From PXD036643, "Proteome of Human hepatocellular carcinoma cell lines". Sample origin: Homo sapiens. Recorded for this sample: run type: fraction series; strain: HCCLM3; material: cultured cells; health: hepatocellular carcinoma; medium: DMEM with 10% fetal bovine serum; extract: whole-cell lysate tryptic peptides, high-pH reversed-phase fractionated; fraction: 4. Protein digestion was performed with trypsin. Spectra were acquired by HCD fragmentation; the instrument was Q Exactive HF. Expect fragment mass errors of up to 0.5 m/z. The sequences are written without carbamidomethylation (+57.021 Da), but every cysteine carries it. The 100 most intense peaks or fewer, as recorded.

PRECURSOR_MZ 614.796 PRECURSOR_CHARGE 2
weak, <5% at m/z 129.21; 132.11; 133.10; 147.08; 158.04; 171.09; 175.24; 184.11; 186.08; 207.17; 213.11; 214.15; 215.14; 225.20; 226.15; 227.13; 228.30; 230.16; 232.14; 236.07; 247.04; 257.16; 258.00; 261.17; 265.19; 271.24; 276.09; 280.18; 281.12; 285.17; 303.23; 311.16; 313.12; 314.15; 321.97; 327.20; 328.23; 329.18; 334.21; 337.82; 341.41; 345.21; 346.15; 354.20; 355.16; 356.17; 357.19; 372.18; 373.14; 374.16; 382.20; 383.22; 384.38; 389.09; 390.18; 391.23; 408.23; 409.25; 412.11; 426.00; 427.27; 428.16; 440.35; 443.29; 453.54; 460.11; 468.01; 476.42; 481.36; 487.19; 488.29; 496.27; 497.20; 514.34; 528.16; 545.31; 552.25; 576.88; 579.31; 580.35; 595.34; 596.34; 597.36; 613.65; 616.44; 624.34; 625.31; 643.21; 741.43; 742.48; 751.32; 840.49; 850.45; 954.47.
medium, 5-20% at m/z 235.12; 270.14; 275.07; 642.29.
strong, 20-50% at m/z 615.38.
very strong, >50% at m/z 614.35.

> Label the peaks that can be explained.
147.08 = y1; 261.17 = y2; 408.23 = y3; 545.31 = y4; 642.29 = y5; 741.43 = y6; 840.49 = y7; 954.47 = y8; 275.07 = b2; 389.09 = b3; 391.23 = y3-NH3; 624.34 = y5-H2O; 625.31 = y5-NH3; 257.16 = b2-H2O; 258.00 = b2-NH3; 372.18 = b3-NH3; 247.04 = a2; 460.11 = a4; 373.14 = b3-NH3+i; 409.25 = y3+i; 643.21 = y5+i; 742.48 = y6+i

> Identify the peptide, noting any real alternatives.
NCNVVPHFNK
ID confidence: very strong

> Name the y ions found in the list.
y1, y2, y3, y4, y5, y6, y7 and y8.

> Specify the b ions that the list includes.
b2 and b3.

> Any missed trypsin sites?
There are none.